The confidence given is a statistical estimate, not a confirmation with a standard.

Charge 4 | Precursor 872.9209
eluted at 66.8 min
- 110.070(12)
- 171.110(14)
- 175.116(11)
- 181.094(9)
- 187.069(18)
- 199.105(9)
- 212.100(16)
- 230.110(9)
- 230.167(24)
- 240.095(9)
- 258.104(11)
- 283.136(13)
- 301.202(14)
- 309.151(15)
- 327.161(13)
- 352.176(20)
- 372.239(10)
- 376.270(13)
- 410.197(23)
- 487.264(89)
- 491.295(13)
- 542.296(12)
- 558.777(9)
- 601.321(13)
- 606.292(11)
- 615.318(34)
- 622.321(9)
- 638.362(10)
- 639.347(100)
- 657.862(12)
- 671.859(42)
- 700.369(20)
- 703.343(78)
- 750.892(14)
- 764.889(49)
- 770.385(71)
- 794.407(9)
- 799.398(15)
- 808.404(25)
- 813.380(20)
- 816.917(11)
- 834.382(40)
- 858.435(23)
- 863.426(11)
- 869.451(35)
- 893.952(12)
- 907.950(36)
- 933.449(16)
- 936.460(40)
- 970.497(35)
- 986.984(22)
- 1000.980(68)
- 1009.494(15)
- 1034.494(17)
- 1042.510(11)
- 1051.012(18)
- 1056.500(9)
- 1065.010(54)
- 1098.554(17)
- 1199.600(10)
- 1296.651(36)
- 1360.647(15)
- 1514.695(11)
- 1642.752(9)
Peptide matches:
* [+229.1629]-AADGPGDRFIIGESQAGEQPTQTVMPGQVM[+15.9949]R	secure, 99%
Elemental formula: C144[13C]4H239N42[15N]O50S2
Monoisotopic mass: 3487.7027 Da
Precursor mass error: -13.8 ppm
Bond coverage: 20 of 30
Protein match: Gephyrin (Gphn, Q8BUV3)
Precursor neutral mass: 3487.654 Da
Residues whose order the peaks leave open: G4-D7, R8-F9, Q15-A16, P20-Q22, G27-M30
Interpreted peaks:
| m/z | ion |
|---|---|
| 175.116 | y1 |
| 606.292 | y5 |
| 703.343 | y6 |
| 352.176 | y6^2+ |
| 834.382 | y7 |
| 933.449 | y8 |
| 1034.494 | y9 |
| 1360.647 | y12 |
| 301.202 | b1 |
| 372.239 | b2 |
| 487.264 | b3 |
| 813.380 | b7 |
| 558.777 | b9^2+ |
| 615.318 | b10^2+ |
| 671.859 | b11^2+ |
| 700.369 | b12^2+ |
| 764.889 | b13^2+ |
| 808.404 | b14^2+ |
| 907.950 | b16^2+ |
| 936.460 | b17^2+ |
| 1000.980 | b18^2+ |
| 1065.010 | b19^2+ |
| 542.296 | y5-64 |
| 639.347 | y6-64 |
| 770.385 | y7-64 |
| 869.451 | y8-64 |
| 970.497 | y9-64 |
| 1098.554 | y10-64 |
| 1199.600 | y11-64 |
| 1296.651 | y12-64 |
| 799.398 | b14-18^2+ |
| 863.426 | b15-18^2+ |
| 1056.500 | b19-17^2+ |
| 171.110 | int IG |
| 181.094 | int PT-18 |
| 187.069 | int AD |
| 199.105 | int PT |
| 212.100 | int GPG |
| 230.110 | int TQ |
| 240.095 | int EQ-18 |
| 258.104 | int EQ |
| 283.136 | int PGQ |
| 309.151 | int QPT-18 |
| 327.161 | int QPT |
| 230.167 | tag ion |

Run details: In terms of species, the sample is from Mus musculus. Recorded for this sample: run type: fraction series; material: striatum; mixed conditions: vehicle + L-dopa and sitagliptin + L-dopa; fraction: fraction 09. The digest was prepared with trypsin. Spectra were recorded on Orbitrap Exploris 240 using HCD fragmentation.